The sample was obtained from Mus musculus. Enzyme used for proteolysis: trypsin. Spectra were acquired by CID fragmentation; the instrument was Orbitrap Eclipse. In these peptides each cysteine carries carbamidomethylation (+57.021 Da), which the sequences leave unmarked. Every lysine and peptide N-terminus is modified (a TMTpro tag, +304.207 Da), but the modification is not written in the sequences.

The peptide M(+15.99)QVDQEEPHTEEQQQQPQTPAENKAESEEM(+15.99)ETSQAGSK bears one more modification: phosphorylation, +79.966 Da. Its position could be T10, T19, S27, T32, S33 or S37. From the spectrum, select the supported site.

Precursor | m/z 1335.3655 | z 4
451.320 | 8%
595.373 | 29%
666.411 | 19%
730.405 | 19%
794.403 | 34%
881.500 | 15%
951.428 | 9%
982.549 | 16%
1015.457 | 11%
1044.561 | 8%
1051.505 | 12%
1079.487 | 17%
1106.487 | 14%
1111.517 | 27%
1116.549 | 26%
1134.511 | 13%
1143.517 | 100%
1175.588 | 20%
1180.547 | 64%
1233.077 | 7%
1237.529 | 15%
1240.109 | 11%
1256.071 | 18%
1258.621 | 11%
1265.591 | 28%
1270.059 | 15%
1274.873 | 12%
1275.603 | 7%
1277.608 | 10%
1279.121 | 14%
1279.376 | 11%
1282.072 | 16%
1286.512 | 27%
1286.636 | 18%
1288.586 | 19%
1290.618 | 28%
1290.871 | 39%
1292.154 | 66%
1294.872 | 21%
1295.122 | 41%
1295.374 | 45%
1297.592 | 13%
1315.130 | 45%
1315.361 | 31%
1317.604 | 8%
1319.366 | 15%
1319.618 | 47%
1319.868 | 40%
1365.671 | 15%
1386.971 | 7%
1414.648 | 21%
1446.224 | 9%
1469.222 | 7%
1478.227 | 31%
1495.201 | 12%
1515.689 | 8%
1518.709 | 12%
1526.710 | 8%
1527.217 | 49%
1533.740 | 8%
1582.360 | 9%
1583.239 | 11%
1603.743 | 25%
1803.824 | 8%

So it is T19: M(+15.99)QVDQEEPHTEEQQQQPQT(+79.97)PAENKAESEEM(+15.99)ETSQAGSK. Ion evidence (y16 2+ at 1175.588, y17 2+ at 1240.109 and y12 at 1603.743) fits T19, not S27. The ion evidence from b16 2+ at 1143.517, b18 2+ at 1256.071 and y22 2+ at 1527.217 matches a modified T19 and not a modification on T10. The signal assigned to y7 at 982.549, y16 2+ at 1175.588 and y12 at 1603.743 is compatible with T19 and not with T32.

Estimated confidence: 99%
Peak labels: 451.320 (y1); 595.373 (y3); 666.411 (y4); 730.405 (b4-CH4SO); 794.403 (b4); 881.500 (y6); 951.428 (b13 2+); 982.549 (y7); 1015.457 (b14 2+); 1051.505 (b6); 1079.487 (b15 2+); 1116.549 (b7-CH4SO); 1134.511 (b16-H2O 2+); 1143.517 (b16 2+); 1175.588 (y16 2+); 1180.547 (b7); 1240.109 (y17 2+); 1256.071 (b18 2+); 1258.621 (y9); 1277.608 (b8); 1297.592 (b19-H3PO4 2+); 1319.366 (prec-CH4SO 4+); 1319.618 (prec-CH4SO 4+ M+1); 1319.868 (prec-CH4SO 4+ M+2); 1365.671 (y20-H3PO4 2+); 1386.971 (y31 3+); 1414.648 (b9); 1478.227 (y22-H3PO4 2+); 1518.709 (y22-NH3 2+); 1527.217 (y22 2+); 1603.743 (y12); 1803.824 (y14)